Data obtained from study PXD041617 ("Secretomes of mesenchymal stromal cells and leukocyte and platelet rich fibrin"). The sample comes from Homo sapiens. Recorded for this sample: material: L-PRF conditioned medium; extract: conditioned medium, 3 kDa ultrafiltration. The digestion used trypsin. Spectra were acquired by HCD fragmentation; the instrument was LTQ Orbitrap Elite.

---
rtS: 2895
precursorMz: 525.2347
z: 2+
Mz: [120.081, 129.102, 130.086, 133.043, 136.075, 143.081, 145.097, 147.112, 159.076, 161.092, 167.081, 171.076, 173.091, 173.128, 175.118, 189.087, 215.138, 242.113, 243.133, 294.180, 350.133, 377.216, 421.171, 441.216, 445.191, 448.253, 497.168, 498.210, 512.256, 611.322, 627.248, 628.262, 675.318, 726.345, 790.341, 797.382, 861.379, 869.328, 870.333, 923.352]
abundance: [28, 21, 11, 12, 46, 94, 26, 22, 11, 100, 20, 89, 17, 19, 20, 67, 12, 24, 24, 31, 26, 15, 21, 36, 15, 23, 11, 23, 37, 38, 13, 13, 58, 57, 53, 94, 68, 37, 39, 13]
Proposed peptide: STADYAM[Oxidation]FK (almost certain, 99%)
Mass error: +1.2 ppm
Share of listed intensity explained: 71%
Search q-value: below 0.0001
From protein: Fibrinogen gamma chain (FGG, P02679)
Organism: Homo sapiens
Order taken from the database: S1-T2
Fragment assignments:
- 147.112: y1
- 294.180: y2
- 441.216: y3
- 512.256: y4
- 675.318: y5
- 790.341: y6
- 861.379: y7
- 189.087: b2
- 129.102: y1-H2O
- 130.086: y1-NH3
- 377.216: y3-CH4SO
- 448.253: y4-CH4SO
- 726.345: y6-CH4SO
- 797.382: y7-CH4SO
- 171.076: b2-H2O
- 242.113: b3-H2O
- 161.092: a2
- 145.097: internal-TA-CO
- 173.091: internal-TA
- 350.133: internal-ADY
- 421.171: internal-ADYA
- 497.168: internal-DYAM[Oxidation]
- 120.081: Imm-F
- 136.075: Imm-Y